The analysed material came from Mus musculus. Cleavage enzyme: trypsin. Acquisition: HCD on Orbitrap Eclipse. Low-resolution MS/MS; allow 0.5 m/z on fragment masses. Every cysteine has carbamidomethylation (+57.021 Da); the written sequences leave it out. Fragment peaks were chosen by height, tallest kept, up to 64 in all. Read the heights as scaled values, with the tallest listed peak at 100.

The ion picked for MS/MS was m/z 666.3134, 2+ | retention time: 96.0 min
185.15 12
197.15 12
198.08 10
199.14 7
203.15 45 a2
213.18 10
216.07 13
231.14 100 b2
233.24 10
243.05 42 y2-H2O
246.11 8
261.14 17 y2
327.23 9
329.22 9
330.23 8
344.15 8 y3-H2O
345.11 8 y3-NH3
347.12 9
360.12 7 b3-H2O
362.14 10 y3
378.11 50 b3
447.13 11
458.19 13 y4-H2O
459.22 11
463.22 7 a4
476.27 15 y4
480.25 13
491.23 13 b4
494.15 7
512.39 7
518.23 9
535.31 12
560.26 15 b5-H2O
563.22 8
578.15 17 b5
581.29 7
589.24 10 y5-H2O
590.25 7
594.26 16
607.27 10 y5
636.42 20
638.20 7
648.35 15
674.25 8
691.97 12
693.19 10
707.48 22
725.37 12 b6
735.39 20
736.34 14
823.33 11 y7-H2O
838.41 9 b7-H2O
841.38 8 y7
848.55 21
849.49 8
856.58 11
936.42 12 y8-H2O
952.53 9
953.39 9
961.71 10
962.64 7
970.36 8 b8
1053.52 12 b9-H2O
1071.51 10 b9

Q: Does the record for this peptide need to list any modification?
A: Negative.

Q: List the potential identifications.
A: TEFLSFMNTEL
Conf.: near certain, 99%

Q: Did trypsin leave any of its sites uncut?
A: It has none.

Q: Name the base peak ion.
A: The peak at m/z 231.14 is b2: the first 2 residues (TE), charge 1+.